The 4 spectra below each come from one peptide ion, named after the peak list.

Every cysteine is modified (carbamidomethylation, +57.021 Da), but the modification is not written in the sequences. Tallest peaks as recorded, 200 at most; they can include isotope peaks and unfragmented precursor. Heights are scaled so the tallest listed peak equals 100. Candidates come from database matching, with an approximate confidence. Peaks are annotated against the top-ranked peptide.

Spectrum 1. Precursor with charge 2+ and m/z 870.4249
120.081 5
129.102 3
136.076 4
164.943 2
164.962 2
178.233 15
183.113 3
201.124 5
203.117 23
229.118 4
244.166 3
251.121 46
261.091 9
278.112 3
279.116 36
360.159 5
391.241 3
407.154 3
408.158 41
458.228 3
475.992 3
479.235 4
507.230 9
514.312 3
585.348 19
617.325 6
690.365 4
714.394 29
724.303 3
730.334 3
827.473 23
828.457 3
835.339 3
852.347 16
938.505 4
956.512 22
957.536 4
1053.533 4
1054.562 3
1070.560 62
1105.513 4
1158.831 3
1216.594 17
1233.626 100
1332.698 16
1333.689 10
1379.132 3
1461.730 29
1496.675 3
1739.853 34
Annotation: 120.08: imm F, 129.10: y(1)-H2O, 136.08: imm Y, 201.12: internal-EV-CO, 229.12: internal-EV, 244.17: y(2), 251.12: a(2), 261.09: internal-ME, 278.11: internal-YN, 279.12: b(2), 360.16: internal-MEV, 407.15: internal-YNE, 408.16: b(3), 479.24: a(4), 507.23: b(4), 514.31: y(4), 585.35: y(5), 617.33: y(10)++, 714.39: y(6), 827.47: y(7), 938.51: y(8)-H2O, 956.51: y(8), 1053.53: y(9)-NH3, 1070.56: y(9), 1216.59: y(10)-NH3, 1233.63: y(10), 1332.70: y(11), 1461.73: y(12), 1496.68: b(12), 1739.85: precursor
Interpretation: FMEVYNEIEANRPK (99%)
Mass error: +0.2 ppm | Neutral mass: 1738.835 Da | Order taken from the database: F1-M2, N11-R12, P13-K14

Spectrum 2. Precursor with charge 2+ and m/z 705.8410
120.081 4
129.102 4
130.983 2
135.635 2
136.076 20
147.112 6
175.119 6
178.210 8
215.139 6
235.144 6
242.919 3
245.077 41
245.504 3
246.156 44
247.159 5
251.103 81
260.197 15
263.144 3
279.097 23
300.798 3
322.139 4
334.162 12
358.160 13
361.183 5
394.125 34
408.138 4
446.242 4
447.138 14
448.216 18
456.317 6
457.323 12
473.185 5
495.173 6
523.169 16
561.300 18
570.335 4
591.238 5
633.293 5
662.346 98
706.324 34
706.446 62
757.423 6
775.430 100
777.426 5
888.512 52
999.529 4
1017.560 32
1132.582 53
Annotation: 136.08: imm Y, 175.12: y(1), 215.14: internal-LT, 245.08: internal-DE, 246.16: y(2), 247.16: y(2) M+1, 251.10: a(2), 279.10: b(2), 358.16: internal-DEL, 361.18: y(3), 394.13: b(3), 408.14: internal-YDE, 448.22: y(4), 495.17: a(4), 523.17: b(4), 561.30: y(5), 662.35: y(6), 757.42: y(7)-H2O, 775.43: y(7), 888.51: y(8), 1017.56: y(9), 1132.58: y(10)
Interpretation: DYDELLTLSDAR (99%)
Mass error: +0.0 ppm | Source protein: Spectrin beta chain, non-erythrocytic 1 isoform X1 (LOC113507246, A0A7E5WZP3) | Neutral mass: 1409.667 Da | Order taken from the database: D1-Y2

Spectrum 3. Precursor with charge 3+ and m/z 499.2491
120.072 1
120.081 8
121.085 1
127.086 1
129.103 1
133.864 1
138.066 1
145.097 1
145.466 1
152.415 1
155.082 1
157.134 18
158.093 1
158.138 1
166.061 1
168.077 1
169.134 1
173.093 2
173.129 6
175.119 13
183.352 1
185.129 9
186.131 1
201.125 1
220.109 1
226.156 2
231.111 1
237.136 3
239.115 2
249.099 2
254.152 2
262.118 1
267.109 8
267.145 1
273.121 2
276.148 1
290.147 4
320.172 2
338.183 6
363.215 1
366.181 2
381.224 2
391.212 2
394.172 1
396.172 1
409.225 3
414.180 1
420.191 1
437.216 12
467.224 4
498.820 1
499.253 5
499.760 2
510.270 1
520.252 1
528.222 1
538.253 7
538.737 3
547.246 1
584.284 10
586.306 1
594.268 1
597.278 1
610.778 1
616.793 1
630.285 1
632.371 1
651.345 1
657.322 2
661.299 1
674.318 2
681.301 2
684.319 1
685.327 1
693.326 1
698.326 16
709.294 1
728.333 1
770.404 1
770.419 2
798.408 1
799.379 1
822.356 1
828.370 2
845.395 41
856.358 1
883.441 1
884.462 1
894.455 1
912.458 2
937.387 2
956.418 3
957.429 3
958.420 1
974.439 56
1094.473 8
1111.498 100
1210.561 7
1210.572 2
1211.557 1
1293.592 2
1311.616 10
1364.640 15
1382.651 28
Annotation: 120.08: imm F, 121.09: imm F M+1, 145.10: internal-AT-CO, 155.08: internal-AT-H2O, 157.13: a(2), 158.09: y(1)-NH3, 158.14: a(2) M+1, 173.09: internal-AT, 173.13: internal-TV-CO, 175.12: y(1), 185.13: b(2), 186.13: b(2) M+1, 201.13: internal-TV, 237.14: internal-VH, 239.12: internal-HE-CO, 249.10: internal-HE-H2O, 262.12: internal-FN, 267.11: internal-HE, 273.12: y(2)-NH3, 290.15: y(2), 320.17: internal-TVH-H2O, 338.18: internal-TVH, 366.18: internal-VHE, 414.18: internal-HEF, 420.19: y(3)-NH3, 437.22: y(3), 467.22: internal-TVHE, 499.25: precursor+++, 528.22: internal-HEFN, 547.25: y(8)-H2O++, 584.28: y(4), 597.28: y(9)-NH3++, 651.35: b(6), 681.30: y(5)-NH3, 698.33: y(5), 770.42: a(7), 798.41: b(7), 828.37: y(6)-NH3, 845.40: y(6), 884.46: a(8), 894.46: b(8)-H2O, 912.46: b(8), 974.44: y(7), 1094.47: y(8)-NH3, 1111.50: y(8), 1210.56: y(9), 1211.56: y(9) M+1, 1293.59: y(10)-H2O, 1311.62: y(10), 1364.64: y(11)-H2O, 1382.65: y(11)
Interpretation: LATVHEFNFFDR (99%)
Mass error: -0.1 ppm | Neutral mass: 1494.725 Da | Order taken from the database: none

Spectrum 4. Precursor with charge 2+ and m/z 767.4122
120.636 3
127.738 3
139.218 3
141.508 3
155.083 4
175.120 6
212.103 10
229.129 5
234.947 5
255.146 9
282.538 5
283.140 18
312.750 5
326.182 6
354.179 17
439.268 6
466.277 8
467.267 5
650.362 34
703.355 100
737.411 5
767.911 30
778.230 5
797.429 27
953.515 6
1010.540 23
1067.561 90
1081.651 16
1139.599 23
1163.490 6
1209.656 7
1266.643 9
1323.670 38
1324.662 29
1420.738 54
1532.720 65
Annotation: 155.08: internal-PG, 175.12: y(1), 212.10: internal-PGG, 255.15: y(2)-NH3, 283.14: internal-PGGA, 354.18: internal-PGGAA, 439.27: a(6), 466.28: y(4), 467.27: b(6), 650.36: y(6), 797.43: y(7), 953.52: y(9), 1010.54: y(10), 1067.56: y(11), 1209.66: y(13), 1266.64: y(14), 1323.67: y(15), 1324.66: y(15) M+1, 1420.74: y(16)
Interpretation: LPGGAAGGGVFPSPPPR (99%)
Mass error: -0.1 ppm | Source protein: SUZ RNA-binding domain-containing (LOC113498818, A0A7E5W2B2) | Neutral mass: 1532.810 Da | Order taken from the database: G9-V10, P12-S13

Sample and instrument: Organisms in this study: Spodoptera frugiperda and Trichoplusia ni. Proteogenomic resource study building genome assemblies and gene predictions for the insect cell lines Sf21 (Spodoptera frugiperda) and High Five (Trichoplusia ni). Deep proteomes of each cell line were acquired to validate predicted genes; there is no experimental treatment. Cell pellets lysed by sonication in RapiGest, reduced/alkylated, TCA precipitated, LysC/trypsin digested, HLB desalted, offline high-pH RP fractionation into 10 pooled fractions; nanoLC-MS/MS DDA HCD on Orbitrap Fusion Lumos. Proteins were cut into peptides with trypsin. The software merged each recognised isotope cluster into one peak at charge 1.